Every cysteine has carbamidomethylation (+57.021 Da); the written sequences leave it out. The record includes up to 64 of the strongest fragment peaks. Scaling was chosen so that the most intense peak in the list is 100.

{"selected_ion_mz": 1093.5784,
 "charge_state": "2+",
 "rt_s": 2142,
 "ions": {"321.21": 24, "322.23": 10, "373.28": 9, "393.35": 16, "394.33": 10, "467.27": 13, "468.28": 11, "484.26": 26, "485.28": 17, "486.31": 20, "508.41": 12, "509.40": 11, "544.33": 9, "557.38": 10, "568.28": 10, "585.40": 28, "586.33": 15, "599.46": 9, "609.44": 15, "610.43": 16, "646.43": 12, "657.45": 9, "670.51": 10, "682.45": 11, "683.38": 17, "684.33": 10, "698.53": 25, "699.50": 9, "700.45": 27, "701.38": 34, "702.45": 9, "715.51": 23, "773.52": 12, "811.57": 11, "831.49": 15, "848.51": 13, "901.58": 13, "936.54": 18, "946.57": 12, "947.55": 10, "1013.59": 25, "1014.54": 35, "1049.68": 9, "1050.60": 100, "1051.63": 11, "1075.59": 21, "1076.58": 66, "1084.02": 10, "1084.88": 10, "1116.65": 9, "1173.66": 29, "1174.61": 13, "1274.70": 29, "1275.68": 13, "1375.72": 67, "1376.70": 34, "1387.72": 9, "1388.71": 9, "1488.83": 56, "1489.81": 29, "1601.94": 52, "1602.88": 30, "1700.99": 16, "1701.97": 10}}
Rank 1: DKELVIITTGSQGEPMAALGR
Confidence: 0.98
Elemental formula: C93H160N26O32S | Explained intensity: 44% | Residues the ladder does not order: D1-E3, S11-Q12, G13-E14, P15-R21
Interpreted peaks: 1375.72 = y14, 1488.83 = y15, 1601.94 = y16, 1376.70 = y14 iso1, 1602.88 = y16 iso1, 1489.81 = y15 iso1, 1274.70 = y13, 1173.66 = y12, 585.40 = b5, 698.53 = b6, 1013.59 = b9, 715.51 = y7, 486.31 = b4, 1700.99 = y17, 1275.68 = y13 iso1, 901.58 = y9, 1174.61 = y12 iso1, 811.57 = b7, 1701.97 = y17 iso1, 557.38 = a5, 670.51 = a6, 373.28 = b3, 1116.65 = y11, 699.50 = b6 iso1

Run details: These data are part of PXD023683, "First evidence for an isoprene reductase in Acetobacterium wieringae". Conditions of this sample: organism: enrichment culture (Acetobacterium wieringae and Comamonas sp.); material: cells; medium: H2/bicarbonate minimal medium; treatment: isoprene; time: 10 days. Enzyme used for proteolysis: trypsin. Instrument = Orbitrap Fusion Lumos; fragmentation = HCD. Fragment masses are of low resolution, good to about 0.5 m/z.